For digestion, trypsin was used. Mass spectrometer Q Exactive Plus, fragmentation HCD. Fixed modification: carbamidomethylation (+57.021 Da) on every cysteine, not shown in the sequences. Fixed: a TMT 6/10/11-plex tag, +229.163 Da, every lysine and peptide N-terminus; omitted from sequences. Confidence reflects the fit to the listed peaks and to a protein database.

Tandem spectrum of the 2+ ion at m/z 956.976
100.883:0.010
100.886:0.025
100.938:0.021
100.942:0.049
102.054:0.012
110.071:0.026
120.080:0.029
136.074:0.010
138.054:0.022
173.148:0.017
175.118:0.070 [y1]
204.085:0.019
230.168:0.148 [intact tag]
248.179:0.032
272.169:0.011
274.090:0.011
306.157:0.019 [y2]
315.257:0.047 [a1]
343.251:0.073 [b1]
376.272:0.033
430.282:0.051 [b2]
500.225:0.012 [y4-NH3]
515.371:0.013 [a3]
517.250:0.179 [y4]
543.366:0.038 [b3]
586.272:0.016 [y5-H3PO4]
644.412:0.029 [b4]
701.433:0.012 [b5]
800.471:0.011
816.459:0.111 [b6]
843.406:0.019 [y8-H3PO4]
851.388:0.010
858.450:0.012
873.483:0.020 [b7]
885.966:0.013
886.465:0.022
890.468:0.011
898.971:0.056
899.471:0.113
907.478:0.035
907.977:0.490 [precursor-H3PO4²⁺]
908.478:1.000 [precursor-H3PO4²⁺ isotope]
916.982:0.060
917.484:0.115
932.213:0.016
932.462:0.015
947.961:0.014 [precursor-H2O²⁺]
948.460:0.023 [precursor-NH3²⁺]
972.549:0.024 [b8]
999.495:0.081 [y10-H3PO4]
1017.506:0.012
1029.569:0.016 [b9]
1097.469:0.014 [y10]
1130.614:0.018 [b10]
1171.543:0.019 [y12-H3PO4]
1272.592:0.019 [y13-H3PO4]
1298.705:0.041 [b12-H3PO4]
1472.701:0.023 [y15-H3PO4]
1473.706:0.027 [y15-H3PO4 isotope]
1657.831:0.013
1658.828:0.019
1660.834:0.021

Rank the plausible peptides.
LSLTGDGVGTVS[Phospho]PNMR
Conf.: 99%